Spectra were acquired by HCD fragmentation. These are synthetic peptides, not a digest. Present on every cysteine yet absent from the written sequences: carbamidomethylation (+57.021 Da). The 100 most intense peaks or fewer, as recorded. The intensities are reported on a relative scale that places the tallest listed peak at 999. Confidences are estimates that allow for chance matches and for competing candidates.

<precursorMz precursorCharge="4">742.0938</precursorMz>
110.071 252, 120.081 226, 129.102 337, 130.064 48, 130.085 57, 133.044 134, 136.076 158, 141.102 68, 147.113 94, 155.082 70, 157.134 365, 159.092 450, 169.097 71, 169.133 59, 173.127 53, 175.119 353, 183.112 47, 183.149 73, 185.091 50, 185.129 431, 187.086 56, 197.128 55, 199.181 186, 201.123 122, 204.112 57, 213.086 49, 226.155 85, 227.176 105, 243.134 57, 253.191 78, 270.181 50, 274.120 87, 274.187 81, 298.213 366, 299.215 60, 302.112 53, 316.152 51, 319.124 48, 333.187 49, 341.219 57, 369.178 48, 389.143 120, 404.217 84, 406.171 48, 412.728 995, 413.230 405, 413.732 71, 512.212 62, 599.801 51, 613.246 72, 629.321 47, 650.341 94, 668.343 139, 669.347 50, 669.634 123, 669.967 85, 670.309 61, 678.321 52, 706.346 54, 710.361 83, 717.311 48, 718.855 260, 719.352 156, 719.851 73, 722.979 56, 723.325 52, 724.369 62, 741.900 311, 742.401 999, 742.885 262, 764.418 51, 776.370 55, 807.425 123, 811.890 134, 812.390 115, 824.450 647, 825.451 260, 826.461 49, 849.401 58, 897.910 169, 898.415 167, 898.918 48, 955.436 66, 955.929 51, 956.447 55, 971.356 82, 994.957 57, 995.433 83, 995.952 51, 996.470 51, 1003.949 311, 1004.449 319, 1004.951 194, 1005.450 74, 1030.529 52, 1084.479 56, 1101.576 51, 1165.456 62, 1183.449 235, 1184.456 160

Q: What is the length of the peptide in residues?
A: The peptide is 27 residues long.

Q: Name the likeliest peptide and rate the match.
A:
1. ALLLSDWCPDGDADTHTGTDPGRTTHR - 0.99

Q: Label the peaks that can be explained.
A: imm. H (110.071); imm. C(cam) (133.044); internal PG (155.082); a2 (157.134); imm. W (159.092); internal LS-CO (173.127); y1 (175.119); internal LS-H2O (183.112); internal PD-CO (185.091); b2 (185.129); internal LL-CO (199.181); internal LS (201.123); internal PD (213.086); internal LL (227.176); y6^3 (243.134); internal DW-CO (274.120); b3 (298.213); b3 iso1 (299.215); internal DW (302.112); internal LSD (316.152); internal SDW (389.143); y7-NH3^2 (404.217); y7^2 (412.728); y7^2 iso1 (413.230); y7^2 iso2 (413.732); y11^2 (599.801); internal PGRTTH (650.341); y19^3 (669.634); y19^3 iso1 (669.967); y13^2 (718.855); y13^2 iso1 (719.352); y13^2 iso2 (719.851); y20^3 (722.979); y14^2 (776.370); y7-NH3 (807.425); y15^2 (811.890); y15^2 iso1 (812.390); y7 (824.450); y7 iso1 (825.451); y7 iso2 (826.461); y17^2 (897.910); y17^2 iso1 (898.415); y17^2 iso2 (898.918); y19-NH3^2 (995.433); y19^2 (1003.949); y19^2 iso1 (1004.449); y19^2 iso2 (1004.951); y19^2 iso3 (1005.450)

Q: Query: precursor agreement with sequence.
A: That is an error of +1.4 ppm, since the calculated m/z is 742.0928.

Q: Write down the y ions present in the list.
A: y1, y6, y7, y11, y13, y14, y15, y17, y19 and y20.